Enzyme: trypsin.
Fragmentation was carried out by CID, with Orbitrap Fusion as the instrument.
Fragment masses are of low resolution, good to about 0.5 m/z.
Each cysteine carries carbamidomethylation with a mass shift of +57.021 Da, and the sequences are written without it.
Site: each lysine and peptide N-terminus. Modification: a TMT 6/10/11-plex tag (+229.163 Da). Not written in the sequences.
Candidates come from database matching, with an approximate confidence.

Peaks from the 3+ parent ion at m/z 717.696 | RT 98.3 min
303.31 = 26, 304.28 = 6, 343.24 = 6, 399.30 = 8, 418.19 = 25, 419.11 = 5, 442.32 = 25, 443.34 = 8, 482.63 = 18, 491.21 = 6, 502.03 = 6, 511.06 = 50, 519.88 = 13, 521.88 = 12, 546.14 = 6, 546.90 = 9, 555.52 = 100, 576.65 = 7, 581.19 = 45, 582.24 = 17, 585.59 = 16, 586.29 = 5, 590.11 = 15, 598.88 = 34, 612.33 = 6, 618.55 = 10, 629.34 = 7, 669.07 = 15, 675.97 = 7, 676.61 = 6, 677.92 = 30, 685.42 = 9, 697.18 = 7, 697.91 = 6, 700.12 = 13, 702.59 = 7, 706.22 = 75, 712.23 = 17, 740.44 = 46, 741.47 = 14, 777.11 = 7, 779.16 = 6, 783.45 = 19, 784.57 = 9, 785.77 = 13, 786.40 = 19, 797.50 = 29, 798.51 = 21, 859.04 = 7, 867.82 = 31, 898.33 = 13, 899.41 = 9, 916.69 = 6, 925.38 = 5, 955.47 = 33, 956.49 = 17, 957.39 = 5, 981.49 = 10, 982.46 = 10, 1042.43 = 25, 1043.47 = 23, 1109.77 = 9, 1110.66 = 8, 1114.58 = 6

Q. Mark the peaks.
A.
303.31 → y2+
418.19 → y3+
581.19 → y4+
712.23 → y5+
783.45 → y6+
898.33 → y7+
955.47 → y8+
1042.43 → y9+
521.88 → y9++
585.59 → y11++
629.34 → y12++
677.92 → y13++
706.22 → y14++
343.24 → b1+
442.32 → b2+
612.33 → b4+
740.44 → b5+
797.50 → b6+
981.49 → b8+
519.88 → b9++
1109.77 → b10+
598.88 → b11++
786.40 → b15++
867.82 → b16++
511.06 → b9-H2O++
590.11 → b11-H2O++
618.55 → b12-H2O++
675.97 → b13-H2O++
777.11 → b15-H2O++
555.52 → b10++ or b3+
419.11 → y3+ M+1
443.34 → b2+ M+1
582.24 → y4+ M+1
741.47 → b5+ M+1
784.57 → y6+ M+1
899.41 → y7+ M+1
956.49 → y8+ M+1

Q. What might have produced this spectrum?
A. IVLGQGPSGASGDAMYDQR
Confidence: very strong, 99%
Next best: -

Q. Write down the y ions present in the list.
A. y2, y3, y4, y5, y6, y7, y8, y9, y11, y12, y13 and y14.

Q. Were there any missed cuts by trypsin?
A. Count: 0.

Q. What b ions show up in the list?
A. b1, b2, b4, b5, b6, b8, b9, b10, b11, b15 and b16.

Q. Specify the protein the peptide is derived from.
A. SNW/SKI-interacting protein A (PAPYR_106, A0ABQ8UUV9), residues 369 to 387.